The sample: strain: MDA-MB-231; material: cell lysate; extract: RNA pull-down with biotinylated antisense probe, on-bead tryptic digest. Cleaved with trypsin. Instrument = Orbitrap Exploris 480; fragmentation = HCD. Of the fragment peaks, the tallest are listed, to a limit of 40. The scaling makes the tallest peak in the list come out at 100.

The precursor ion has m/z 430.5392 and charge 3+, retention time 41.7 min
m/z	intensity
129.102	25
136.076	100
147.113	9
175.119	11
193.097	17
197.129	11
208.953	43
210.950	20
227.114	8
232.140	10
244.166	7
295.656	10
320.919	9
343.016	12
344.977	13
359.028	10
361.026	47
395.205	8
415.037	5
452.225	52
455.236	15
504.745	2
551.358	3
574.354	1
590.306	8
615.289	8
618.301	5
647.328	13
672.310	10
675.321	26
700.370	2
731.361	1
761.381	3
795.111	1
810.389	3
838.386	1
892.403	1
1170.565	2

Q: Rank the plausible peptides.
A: SRPGGYGYGYGR
Confidence in the match: 99%

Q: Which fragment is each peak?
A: y_1 at 175.119, y_2 at 232.140, y_3 at 395.205, y_4 at 452.225, y_5 at 615.289, y_6 at 672.310, y_8 at 892.403, b_5 at 455.236, b_6 at 618.301, b_7 at 675.321, b_8 at 838.386, b_2-NH3 at 227.114, a_6 at 590.306, a_7 at 647.328, a_8 at 810.389, imm(Y) at 136.076

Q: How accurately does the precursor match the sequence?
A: From the calculated m/z, 430.5389, an error of +0.7 ppm follows.

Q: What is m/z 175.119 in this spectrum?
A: What appears at m/z 175.119 is y_1, namely the last residue (R), charge 1+.